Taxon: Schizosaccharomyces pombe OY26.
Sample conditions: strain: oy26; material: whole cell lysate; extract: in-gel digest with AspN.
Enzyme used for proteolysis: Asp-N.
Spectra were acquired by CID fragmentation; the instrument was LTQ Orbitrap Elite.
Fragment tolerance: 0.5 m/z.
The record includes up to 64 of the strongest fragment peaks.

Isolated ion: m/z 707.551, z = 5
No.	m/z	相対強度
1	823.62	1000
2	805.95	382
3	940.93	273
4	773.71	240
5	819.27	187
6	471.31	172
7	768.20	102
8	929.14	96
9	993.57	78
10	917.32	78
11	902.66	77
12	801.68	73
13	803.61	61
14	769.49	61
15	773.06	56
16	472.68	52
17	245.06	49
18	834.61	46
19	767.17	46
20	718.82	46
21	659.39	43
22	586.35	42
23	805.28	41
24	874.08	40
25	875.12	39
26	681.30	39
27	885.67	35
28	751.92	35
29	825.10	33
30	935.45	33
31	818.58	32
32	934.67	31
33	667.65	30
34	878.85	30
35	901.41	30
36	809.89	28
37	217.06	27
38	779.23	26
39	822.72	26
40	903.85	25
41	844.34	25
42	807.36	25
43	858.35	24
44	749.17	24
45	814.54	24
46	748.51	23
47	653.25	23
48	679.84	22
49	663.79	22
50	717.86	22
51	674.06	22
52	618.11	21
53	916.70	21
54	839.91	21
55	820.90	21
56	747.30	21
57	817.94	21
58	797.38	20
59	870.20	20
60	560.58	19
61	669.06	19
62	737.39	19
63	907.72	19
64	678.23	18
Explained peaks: 217.06 is a2 | 245.06 is b2 | 471.31 is y4 | 768.20 is y13^2 | 814.54 is y7 | 858.35 is b8 | 901.41 is y8
Peptide call: DEAESGRIQAKNHLESYAYSLRNSLDDPNLK
Confidence: probable
PTMs: none | Elemental formula: C150H237N45O54 | Calculated mass: 3532.7183 Da | Bond coverage: 6 of 30 | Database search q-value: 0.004 | From protein: Probable heat shock protein ssa2 (ssa2, O59855) | Protein positions: 527-557 | Species: Schizosaccharomyces pombe | Residues whose order the peaks leave open: D1-E2, A3-I8, Q9-A18, Y19-N23, L25-D27, P28-K31